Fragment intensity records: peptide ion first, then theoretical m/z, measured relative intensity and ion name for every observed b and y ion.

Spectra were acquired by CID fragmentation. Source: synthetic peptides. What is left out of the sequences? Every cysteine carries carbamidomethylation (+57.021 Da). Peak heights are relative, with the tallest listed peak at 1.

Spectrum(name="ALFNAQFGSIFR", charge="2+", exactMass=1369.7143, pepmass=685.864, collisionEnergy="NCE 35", peaks=[
    (593.804, 1.000, "y(10)(2+)"),
    (726.393, 0.770, "y(6)"),
    (579.325, 0.740, "y(5)"),
    (854.452, 0.650, "y(7)"),
    (1039.532, 0.350, "y(9)"),
    (925.489, 0.290, "y(8)"),
    (522.303, 0.280, "y(4)"),
    (322.187, 0.270, "y(2)"),
    (517.277, 0.230, "b(5)"),
    (645.336, 0.200, "b(6)"),
    (792.404, 0.200, "b(7)"),
    (435.271, 0.190, "y(3)"),
    (1186.600, 0.120, "y(10)"),
    (1049.542, 0.100, "b(10)"),
    (849.425, 0.090, "b(8)"),
    (446.240, 0.080, "b(4)"),
    (1196.610, 0.070, "b(11)"),
    (332.197, 0.060, "b(3)"),
    (936.457, 0.060, "b(9)"),
    (650.346, 0.050, "y(11)(2+)"),
    (520.270, 0.030, "y(9)(2+)")
])

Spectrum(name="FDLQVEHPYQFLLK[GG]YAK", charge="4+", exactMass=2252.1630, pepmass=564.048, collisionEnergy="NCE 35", peaks=[
    (664.363, 1.000, "y(15)(3+)"),
    (702.833, 0.520, "b(11)(2+)"),
    (703.026, 0.510, "b(16)(3+)"),
    (736.435, 0.460, "y(5)"),
    (629.299, 0.340, "b(10)(2+)"),
    (623.351, 0.330, "y(4)"),
    (550.959, 0.170, "y(12)(3+)"),
    (875.470, 0.170, "y(13)(2+)"),
    (381.213, 0.160, "y(3)"),
    (263.103, 0.150, "b(2)"),
    (626.668, 0.150, "y(14)(3+)"),
    (583.982, 0.120, "y(13)(3+)"),
    (732.356, 0.120, "b(6)"),
    (368.721, 0.110, "y(5)(2+)"),
    (759.375, 0.110, "b(12)(2+)"),
    (498.797, 0.100, "y(7)(2+)"),
    (507.945, 0.080, "y(11)(3+)"),
    (939.499, 0.080, "y(14)(2+)"),
    (376.187, 0.060, "b(3)"),
    (504.245, 0.060, "b(4)"),
    (603.314, 0.060, "b(5)"),
    (624.993, 0.060, "b(14)(3+)"),
    (692.885, 0.060, "y(10)(2+)"),
    (849.519, 0.060, "y(6)"),
    (462.259, 0.050, "y(10)(3+)"),
    (815.917, 0.050, "b(13)(2+)"),
    (218.150, 0.040, "y(2)"),
    (425.263, 0.040, "y(6)(2+)"),
    (679.347, 0.040, "b(15)(3+)"),
    (761.414, 0.040, "y(11)(2+)"),
    (825.936, 0.040, "y(12)(2+)"),
    (283.845, 0.030, "y(6)(3+)"),
    (312.179, 0.030, "y(4)(2+)"),
    (435.211, 0.030, "b(7)(2+)"),
    (483.738, 0.030, "b(8)(2+)"),
    (644.358, 0.030, "y(9)(2+)"),
    (869.415, 0.030, "b(7)"),
    (191.110, 0.020, "y(3)(2+)"),
    (246.150, 0.020, "y(5)(3+)"),
    (332.867, 0.020, "y(7)(3+)"),
    (375.554, 0.020, "y(8)(3+)"),
    (996.588, 0.020, "y(7)"),
    (1257.590, 0.020, "b(10)"),
    (429.908, 0.010, "y(9)(3+)"),
    (936.986, 0.010, "b(14)(2+)"),
    (996.041, 0.010, "y(15)(2+)")
])

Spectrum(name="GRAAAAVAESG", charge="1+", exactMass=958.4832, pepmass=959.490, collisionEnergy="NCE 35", peaks=[
    (797.426, 1.000, "b(9)"),
    (884.458, 0.170, "b(10)"),
    (902.469, 0.140, "y(10)"),
    (668.384, 0.130, "b(8)"),
    (597.347, 0.070, "b(7)"),
    (498.278, 0.050, "b(6)"),
    (356.204, 0.040, "b(4)"),
    (427.241, 0.040, "b(5)"),
    (285.167, 0.020, "b(3)"),
    (746.368, 0.010, "y(9)")
])

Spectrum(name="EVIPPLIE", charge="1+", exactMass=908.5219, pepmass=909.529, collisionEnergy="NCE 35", peaks=[
    (568.334, 1.000, "y(5)"),
    (762.476, 0.360, "b(7)"),
    (681.418, 0.110, "y(6)"),
    (649.392, 0.090, "b(6)"),
    (471.281, 0.020, "y(4)"),
    (780.487, 0.020, "y(7)")
])

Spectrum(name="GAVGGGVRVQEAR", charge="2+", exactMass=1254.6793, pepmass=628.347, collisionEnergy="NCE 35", peaks=[
    (1010.538, 1.000, "b(11)"),
    (246.156, 0.560, "y(2)"),
    (1081.575, 0.170, "b(12)"),
    (602.326, 0.120, "y(5)"),
    (654.368, 0.080, "b(8)"),
    (881.495, 0.070, "b(10)"),
    (503.257, 0.050, "y(4)"),
    (486.273, 0.030, "y(9)(2+)"),
    (514.783, 0.030, "y(10)(2+)"),
    (564.318, 0.030, "y(11)(2+)"),
    (753.437, 0.030, "b(9)"),
    (228.134, 0.020, "b(3)"),
    (375.199, 0.020, "y(3)"),
    (399.199, 0.020, "b(6)"),
    (457.762, 0.020, "y(8)(2+)"),
    (498.267, 0.020, "b(7)"),
    (599.836, 0.010, "y(12)(2+)"),
    (1028.560, 0.010, "y(10)")
])

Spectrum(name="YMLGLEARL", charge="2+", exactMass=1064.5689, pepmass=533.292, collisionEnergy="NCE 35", peaks=[
    (771.472, 1.000, "y(7)"),
    (658.388, 0.600, "y(6)"),
    (295.111, 0.490, "b(2)"),
    (488.283, 0.320, "y(4)"),
    (467.744, 0.310, "b(8)(2+)"),
    (408.195, 0.160, "b(3)"),
    (386.240, 0.140, "y(7)(2+)"),
    (578.301, 0.140, "b(5)"),
    (359.240, 0.130, "y(3)"),
    (601.367, 0.120, "y(5)"),
    (465.217, 0.060, "b(4)"),
    (707.343, 0.060, "b(6)"),
    (288.203, 0.050, "y(2)"),
    (934.482, 0.050, "b(8)"),
    (778.380, 0.030, "b(7)"),
    (902.513, 0.030, "y(8)"),
    (451.760, 0.020, "y(8)(2+)")
])

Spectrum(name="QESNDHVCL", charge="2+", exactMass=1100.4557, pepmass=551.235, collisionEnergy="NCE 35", peaks=[
    (292.133, 1.000, "y(2)"),
    (405.672, 0.500, "b(7)(2+)"),
    (485.688, 0.500, "b(8)(2+)"),
    (844.362, 0.500, "y(7)"),
    (422.685, 0.375, "y(7)(2+)"),
    (810.338, 0.375, "b(7)"),
    (391.201, 0.250, "y(3)"),
    (528.260, 0.250, "y(4)"),
    (643.287, 0.250, "y(5)"),
    (258.108, 0.125, "b(2)"),
    (757.330, 0.125, "y(6)")
])

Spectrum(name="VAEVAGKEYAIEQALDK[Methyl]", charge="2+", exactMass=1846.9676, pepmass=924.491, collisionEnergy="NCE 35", peaks=[
    (1193.605, 1.000, "y(10)"),
    (1378.721, 0.690, "y(12)"),
    (1064.562, 0.660, "y(9)"),
    (901.499, 0.410, "y(8)"),
    (1449.758, 0.380, "y(13)"),
    (830.462, 0.370, "y(7)"),
    (774.917, 0.320, "y(14)(2+)"),
    (717.378, 0.270, "y(6)"),
    (784.420, 0.230, "b(8)"),
    (1321.700, 0.220, "y(11)"),
    (725.383, 0.190, "y(13)(2+)"),
    (1687.854, 0.170, "b(16)"),
    (839.438, 0.160, "y(15)(2+)"),
    (588.335, 0.150, "y(5)"),
    (1131.604, 0.120, "b(11)"),
    (874.957, 0.110, "y(16)(2+)"),
    (1018.520, 0.110, "b(10)"),
    (689.864, 0.100, "y(12)(2+)"),
    (300.155, 0.090, "b(3)"),
    (947.483, 0.090, "b(9)"),
    (1260.647, 0.090, "b(12)"),
    (460.277, 0.070, "y(4)"),
    (470.261, 0.060, "b(5)"),
    (655.377, 0.060, "b(7)"),
    (1388.706, 0.060, "b(13)"),
    (399.224, 0.050, "b(4)"),
    (527.282, 0.040, "b(6)"),
    (661.354, 0.040, "y(11)(2+)"),
    (1459.743, 0.040, "b(14)"),
    (1572.827, 0.040, "b(15)"),
    (389.239, 0.030, "y(3)"),
    (1548.827, 0.030, "y(14)"),
    (276.155, 0.020, "y(2)"),
    (509.764, 0.020, "b(10)(2+)"),
    (844.430, 0.020, "b(16)(2+)"),
    (730.375, 0.010, "b(14)(2+)")
])